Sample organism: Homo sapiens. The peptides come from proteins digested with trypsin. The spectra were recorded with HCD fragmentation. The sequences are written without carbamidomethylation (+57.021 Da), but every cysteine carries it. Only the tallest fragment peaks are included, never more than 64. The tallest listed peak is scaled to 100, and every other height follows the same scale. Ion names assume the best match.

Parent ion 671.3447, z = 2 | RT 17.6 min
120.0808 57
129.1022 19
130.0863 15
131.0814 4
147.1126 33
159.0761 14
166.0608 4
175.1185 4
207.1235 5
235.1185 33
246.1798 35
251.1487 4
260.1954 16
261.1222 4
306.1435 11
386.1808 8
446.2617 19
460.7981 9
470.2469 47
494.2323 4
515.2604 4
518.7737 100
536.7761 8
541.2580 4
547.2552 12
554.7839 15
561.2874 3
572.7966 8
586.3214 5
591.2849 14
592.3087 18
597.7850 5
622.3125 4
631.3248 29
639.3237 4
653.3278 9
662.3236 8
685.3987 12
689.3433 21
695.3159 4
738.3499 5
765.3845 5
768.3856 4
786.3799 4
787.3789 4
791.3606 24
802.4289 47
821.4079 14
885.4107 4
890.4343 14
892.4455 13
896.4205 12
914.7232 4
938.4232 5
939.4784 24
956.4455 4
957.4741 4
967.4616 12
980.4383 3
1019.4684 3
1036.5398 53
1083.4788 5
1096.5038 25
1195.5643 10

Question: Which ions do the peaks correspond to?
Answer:
120.0808 → immonium F
129.1022 → y1-H2O
130.0863 → y1-NH3
131.0814 → a2
147.1126 → y1
159.0761 → b2
207.1235 → int. PH-CO
235.1185 → int. PH
246.1798 → y2
251.1487 → int. HL
306.1435 → b3
446.2617 → y4
470.2469 → y8++
494.2323 → int. HLQD
518.7737 → y9++
561.2874 → y5
591.2849 → int. PHLQD
592.3087 → y10++
662.3236 → int. PHLQDA
689.3433 → y6
802.4289 → y7
896.4205 → b8
939.4784 → y8
967.4616 → b9
1036.5398 → y9
1096.5038 → b10
1195.5643 → b11

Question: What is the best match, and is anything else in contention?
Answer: SAFPHLQDAQ[+0.9840]VK 99%

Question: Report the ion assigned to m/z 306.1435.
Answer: The ion b3 accounts for m/z 306.1435: the first 3 residues (SAF), charge 1+.

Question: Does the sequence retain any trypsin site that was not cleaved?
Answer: Missed cleavages: none.